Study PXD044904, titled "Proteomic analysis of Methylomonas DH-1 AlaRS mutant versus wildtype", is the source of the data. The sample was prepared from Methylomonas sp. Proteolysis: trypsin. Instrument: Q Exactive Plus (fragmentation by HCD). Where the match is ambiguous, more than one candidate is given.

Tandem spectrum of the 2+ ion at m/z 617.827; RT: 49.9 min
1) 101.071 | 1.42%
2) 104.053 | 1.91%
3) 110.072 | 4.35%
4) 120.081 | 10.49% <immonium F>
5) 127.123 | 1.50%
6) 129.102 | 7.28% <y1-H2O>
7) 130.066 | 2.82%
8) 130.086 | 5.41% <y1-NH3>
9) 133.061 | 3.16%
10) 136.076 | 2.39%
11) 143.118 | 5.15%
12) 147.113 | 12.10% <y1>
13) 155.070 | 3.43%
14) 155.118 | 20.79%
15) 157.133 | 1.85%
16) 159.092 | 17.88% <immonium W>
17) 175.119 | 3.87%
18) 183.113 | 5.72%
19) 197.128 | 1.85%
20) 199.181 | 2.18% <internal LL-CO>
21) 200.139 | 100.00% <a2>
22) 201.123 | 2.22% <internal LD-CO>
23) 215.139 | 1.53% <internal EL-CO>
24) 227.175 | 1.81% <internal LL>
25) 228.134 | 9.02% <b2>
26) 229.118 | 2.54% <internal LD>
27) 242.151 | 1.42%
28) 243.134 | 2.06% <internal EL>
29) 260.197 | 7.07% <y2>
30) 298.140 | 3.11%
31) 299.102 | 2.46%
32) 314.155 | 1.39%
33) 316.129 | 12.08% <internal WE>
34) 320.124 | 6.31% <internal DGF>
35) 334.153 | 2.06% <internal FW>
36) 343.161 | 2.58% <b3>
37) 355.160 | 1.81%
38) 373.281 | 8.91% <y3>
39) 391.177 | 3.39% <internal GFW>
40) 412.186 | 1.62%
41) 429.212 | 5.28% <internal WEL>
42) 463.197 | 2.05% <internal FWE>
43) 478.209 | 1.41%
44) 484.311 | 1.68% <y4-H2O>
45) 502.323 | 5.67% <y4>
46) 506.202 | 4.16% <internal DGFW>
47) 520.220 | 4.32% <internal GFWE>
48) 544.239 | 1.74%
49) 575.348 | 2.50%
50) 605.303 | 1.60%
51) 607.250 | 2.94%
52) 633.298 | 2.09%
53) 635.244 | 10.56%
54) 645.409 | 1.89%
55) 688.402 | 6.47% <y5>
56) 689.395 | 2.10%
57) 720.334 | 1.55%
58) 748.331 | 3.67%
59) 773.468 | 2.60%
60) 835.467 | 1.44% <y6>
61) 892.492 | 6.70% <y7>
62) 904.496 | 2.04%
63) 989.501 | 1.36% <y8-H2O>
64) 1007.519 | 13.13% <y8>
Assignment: (cam)-GLDGFWELLK (65%)